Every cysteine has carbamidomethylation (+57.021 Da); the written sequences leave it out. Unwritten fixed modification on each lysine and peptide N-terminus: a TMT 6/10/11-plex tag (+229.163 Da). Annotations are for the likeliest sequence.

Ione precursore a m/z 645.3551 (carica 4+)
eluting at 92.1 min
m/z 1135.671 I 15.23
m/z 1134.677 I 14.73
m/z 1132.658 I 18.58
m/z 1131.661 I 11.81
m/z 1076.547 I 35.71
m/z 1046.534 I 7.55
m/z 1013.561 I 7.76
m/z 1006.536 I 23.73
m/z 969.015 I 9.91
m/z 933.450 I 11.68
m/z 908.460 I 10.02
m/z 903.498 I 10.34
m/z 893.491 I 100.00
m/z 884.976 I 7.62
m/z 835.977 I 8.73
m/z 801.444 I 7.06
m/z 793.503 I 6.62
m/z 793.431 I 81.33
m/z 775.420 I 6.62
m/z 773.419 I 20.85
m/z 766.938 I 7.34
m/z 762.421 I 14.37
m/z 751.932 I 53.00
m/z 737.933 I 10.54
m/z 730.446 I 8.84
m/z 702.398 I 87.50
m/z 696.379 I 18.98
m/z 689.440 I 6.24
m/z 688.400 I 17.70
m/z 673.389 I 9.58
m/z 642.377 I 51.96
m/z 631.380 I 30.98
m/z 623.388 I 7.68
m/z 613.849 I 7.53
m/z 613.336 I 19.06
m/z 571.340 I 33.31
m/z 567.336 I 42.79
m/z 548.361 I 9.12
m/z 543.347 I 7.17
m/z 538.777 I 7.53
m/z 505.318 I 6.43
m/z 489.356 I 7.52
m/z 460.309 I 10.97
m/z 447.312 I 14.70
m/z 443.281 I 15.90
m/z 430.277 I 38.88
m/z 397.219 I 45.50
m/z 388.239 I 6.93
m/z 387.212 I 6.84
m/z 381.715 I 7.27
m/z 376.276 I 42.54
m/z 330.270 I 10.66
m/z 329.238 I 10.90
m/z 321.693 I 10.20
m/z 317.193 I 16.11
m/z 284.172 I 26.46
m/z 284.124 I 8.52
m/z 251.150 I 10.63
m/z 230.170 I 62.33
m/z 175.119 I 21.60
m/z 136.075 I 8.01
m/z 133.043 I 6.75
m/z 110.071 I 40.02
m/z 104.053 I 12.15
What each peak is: 104.053: immonium M; 110.071: immonium H; 133.043: immonium C(cam); 175.119: y1+; 230.170: tag ion; 251.150: int(HL); 284.124: int(PAD); 284.172: y5++; 317.193: y3+; 329.238: b1+; 397.219: y7++; 430.277: y4+; 443.281: b2+; 538.777: y10++; 543.347: a3+; 567.336: y5+; 571.340: b3+; 631.380: int(CLK); 642.377: b4+; 696.379: y6+; 702.398: b8++; 730.446: int(CLKV); 751.932: b9++; 762.421: int(MCLK); 766.938: y12++; 773.419: b5+; 775.420: y7-H2O+; 793.431: y7+; 835.977: b11++; 884.976: b12-NH3++; 893.491: b12++; 903.498: y14++; 908.460: y8+; 933.450: b6+; 969.015: y15++; 1006.536: b14++; 1046.534: b7+; 1076.547: y10+
Best match: VNQAMCLKVPADPEHLAAR
Estimated probability: 99%
Also possible: none in contention
Modifications: only the fixed ones; Chemical formula: C106[13C]8H190N30[15N]2O31S2; Monoisotopic mass: 2577.3925 Da; Precursor mass error: -0.5 ppm; Share of listed intensity explained: 77%; From protein: L-gulonate 3-dehydrogenase (CRYL1, A0ABI7YSW0); Precursor neutral mass: 2577.391 Da; Order not shown by the fragments: P10-A11

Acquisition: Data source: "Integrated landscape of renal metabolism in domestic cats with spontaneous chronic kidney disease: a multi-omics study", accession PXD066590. Derived from Felis catus. Peptides were produced with trypsin as the protease. Instrument: Orbitrap Fusion Lumos.